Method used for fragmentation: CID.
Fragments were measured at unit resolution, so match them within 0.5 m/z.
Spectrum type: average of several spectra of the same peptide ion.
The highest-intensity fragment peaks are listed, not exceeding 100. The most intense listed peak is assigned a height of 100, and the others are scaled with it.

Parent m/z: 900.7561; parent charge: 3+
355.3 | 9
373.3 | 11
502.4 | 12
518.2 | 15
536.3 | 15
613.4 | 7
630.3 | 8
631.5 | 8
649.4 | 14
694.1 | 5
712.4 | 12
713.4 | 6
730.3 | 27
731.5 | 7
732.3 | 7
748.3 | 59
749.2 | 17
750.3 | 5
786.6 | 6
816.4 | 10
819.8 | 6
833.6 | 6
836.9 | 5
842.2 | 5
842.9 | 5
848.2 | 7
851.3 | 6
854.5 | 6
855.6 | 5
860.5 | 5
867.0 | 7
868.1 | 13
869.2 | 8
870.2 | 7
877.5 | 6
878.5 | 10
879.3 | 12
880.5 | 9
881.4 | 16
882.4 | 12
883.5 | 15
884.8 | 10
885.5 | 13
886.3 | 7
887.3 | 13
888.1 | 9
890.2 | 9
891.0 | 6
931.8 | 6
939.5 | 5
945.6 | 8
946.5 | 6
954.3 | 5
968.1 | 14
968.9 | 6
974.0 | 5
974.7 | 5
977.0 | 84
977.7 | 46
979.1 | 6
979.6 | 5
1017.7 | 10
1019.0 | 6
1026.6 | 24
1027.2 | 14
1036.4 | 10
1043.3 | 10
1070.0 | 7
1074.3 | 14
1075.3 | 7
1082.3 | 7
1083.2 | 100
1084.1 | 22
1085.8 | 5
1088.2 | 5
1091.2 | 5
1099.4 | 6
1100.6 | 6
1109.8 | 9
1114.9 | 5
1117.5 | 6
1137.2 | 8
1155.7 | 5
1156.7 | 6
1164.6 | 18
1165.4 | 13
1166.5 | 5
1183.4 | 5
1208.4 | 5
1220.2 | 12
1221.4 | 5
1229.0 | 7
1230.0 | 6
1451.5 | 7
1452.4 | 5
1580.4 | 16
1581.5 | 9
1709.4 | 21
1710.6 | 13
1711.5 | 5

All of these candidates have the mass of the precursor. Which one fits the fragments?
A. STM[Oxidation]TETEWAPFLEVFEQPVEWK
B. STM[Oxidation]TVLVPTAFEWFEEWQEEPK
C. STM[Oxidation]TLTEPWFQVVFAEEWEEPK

The answer is B, STM[Oxidation]TVLVPTAFEWFEEWQEEPK. Ion matches (b and y): 3 for A, 18 for B and 8 for C.

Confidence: 99%
Ions assigned: y(3)-H2O (355.3), y(3) (373.3), y(4) (502.4), b(5)-H2O (518.2), b(5) (536.3), y(5) (630.3), b(6) (649.4), b(7)-H2O (730.3), b(7) (748.3), b(7) 13C (749.2), y(6) (816.4), y(7) (945.6), y(15)-H2O²⁺ (968.1), y(15)²⁺ (977.0), b(10) or y(16)-H2O²⁺ (1017.7), y(16)²⁺ (1026.6), b(17)²⁺ (1036.4), y(8) or y(17)-H2O²⁺ (1074.3), y(17)²⁺ (1083.2), b(11) or b(19)²⁺ (1164.6), b(20)-H2O²⁺ (1220.2)